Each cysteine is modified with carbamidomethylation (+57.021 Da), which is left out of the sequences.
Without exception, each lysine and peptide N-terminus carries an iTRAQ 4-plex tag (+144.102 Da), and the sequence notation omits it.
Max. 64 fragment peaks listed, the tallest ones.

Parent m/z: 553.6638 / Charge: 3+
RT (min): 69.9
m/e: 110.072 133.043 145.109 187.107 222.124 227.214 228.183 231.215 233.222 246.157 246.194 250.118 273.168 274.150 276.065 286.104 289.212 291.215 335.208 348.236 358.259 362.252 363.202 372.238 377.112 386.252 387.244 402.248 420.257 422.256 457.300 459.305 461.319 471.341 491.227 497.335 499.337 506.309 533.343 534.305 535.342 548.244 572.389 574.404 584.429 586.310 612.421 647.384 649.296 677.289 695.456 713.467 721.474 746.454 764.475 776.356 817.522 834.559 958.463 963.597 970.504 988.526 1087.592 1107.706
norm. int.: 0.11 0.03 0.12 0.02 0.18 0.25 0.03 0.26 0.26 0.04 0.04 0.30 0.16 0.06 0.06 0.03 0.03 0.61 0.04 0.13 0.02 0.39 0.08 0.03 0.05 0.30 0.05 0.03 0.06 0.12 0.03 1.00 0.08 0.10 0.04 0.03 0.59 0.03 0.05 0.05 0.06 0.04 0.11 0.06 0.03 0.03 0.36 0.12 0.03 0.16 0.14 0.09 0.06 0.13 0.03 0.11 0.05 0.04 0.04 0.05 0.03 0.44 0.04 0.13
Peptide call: QLILTCDVLPAK [very high]
Modifications: only the fixed ones
Calculated mass: 1657.9680 Da
Error: +0.9 ppm
Matched intensity: 56%
Protein match: Chromosomal replication initiator protein DnaA (dnaA, Q5FAJ2)
Organism: Neisseria gonorrhoeae
Order not shown by the fragments: C6-D7
Matched peaks: 133.043 = imm C(cam), 145.109 = intact tag, 273.168 = b1, 276.065 = internal CD, 291.215 = y1, 358.259 = a2, 362.252 = y2, 377.112 = internal TCD, 386.252 = b2, 459.305 = y3, 471.341 = a3, 499.337 = b3, 572.389 = y4, 584.429 = a4, 612.421 = b4, 695.456 = b5-18, 713.467 = b5, 988.526 = b7, 1087.592 = b8
Probable co-eluting peptide: ELFLLGK/2 at m/z 554.35, with 348.236 = y2, 461.319 = y3, 534.305 = b3, 574.404 = y4, 721.474 = y5, 834.559 = y6

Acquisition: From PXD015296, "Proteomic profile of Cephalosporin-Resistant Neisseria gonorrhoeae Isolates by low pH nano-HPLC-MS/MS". Sampled organism(s): Neisseria gonorrhoeae. Sample details: material: cells; medium: GC agar; time: 20 h growth; extract: whole-cell lysate, tryptic peptides; itraq channels: reference strain ATCC 49226 (114) and three cephalosporin-resistant clinical isolates (115, 116, 117). The proteins were cleaved with trypsin. Acquisition instrument: Q Exactive.